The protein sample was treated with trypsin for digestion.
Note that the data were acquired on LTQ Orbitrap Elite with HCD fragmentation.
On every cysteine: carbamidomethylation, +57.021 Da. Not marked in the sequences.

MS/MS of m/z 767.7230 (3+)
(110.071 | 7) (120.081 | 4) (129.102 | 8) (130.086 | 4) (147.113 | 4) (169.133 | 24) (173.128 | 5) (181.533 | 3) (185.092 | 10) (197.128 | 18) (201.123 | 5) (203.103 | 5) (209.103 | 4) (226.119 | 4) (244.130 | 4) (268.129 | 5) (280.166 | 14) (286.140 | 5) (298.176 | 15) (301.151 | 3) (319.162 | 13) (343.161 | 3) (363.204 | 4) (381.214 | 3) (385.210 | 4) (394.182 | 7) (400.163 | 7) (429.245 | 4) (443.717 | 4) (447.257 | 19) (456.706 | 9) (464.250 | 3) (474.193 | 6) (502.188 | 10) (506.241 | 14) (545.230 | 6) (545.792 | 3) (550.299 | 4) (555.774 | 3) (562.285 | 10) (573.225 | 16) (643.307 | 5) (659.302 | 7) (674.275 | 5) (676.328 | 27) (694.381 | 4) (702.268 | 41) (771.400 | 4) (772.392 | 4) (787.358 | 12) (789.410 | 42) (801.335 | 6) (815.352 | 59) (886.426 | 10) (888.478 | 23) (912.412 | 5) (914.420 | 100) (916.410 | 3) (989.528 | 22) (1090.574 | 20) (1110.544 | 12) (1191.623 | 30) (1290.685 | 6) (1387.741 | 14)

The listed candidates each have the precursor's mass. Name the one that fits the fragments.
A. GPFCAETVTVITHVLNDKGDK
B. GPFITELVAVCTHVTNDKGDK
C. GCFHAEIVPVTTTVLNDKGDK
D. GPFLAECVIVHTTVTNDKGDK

The answer is C. How many b and y ions does each candidate match? 7 for A, 6 for B, 22 for C and 5 for D.

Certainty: high, 99%
Peak annotations:
b8	914.420
b7	815.352
y7	789.410
b6	702.268
y11	1191.623
y6	676.328
int VP-CO	169.133
y8	888.478
y9	989.528
y10	1090.574
y4	447.257
int VP	197.128
b5	573.225
int PVT	298.176
b9 2+	506.241
int PVT-H2O	280.166
y13	1387.741
y3	319.162
a7	787.358
b10	1110.544
a8	886.426
int TT-H2O	185.092
b4	502.188
y5	562.285
y1-H2O	129.102
immonium H	110.071
y6-NH3	659.302
y12	1290.685
a5	545.230
a4	474.193
a6	674.275
int VT-CO	173.128
int TT	203.103
int VT	201.123
y1-NH3	130.086
y13 2+	694.381
immonium F	120.081
y7-NH3	772.392
y4-H2O	429.245
y2-H2O	244.130
y7-H2O	771.400
int HA	209.103
y1	147.113
b10 2+	555.774
y3-H2O	301.151
y10 2+	545.792
int LND	343.161